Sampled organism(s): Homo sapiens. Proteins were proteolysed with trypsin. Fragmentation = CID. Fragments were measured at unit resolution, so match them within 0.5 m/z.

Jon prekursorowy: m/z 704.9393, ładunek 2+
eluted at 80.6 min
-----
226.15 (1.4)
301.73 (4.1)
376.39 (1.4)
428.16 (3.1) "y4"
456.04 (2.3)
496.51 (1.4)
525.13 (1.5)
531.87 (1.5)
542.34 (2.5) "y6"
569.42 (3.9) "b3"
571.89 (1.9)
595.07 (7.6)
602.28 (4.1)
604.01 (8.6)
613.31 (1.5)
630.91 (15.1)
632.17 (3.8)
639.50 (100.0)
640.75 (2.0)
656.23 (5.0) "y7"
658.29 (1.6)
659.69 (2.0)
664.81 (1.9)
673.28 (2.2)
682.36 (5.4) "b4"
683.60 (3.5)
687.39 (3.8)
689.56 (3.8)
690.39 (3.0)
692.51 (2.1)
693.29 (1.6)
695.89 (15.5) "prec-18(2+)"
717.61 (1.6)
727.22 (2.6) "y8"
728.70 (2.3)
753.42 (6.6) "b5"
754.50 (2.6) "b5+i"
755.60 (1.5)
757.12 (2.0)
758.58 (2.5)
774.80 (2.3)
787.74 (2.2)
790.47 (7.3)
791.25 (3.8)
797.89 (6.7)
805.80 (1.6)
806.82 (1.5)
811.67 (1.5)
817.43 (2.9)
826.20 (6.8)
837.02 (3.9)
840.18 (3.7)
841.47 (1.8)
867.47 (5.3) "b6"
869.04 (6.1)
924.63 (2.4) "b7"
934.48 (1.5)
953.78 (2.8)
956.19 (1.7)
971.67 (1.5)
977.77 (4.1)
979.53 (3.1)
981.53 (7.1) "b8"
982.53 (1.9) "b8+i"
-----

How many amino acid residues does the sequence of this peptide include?
12 amino acid residues.

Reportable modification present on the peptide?
Yes, the peptide is modified: a TMT 6/10/11-plex tag on the N-terminus.

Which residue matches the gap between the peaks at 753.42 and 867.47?
Observed 114.05, residue mass 114.04, matched to asparagine (N).

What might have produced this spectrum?
1) [TMT6plex]-LIILANGGPQAL [0.99]

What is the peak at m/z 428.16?
The identity of the m/z 428.16 peak is y4: the last 4 residues (PQAL), charge 1+.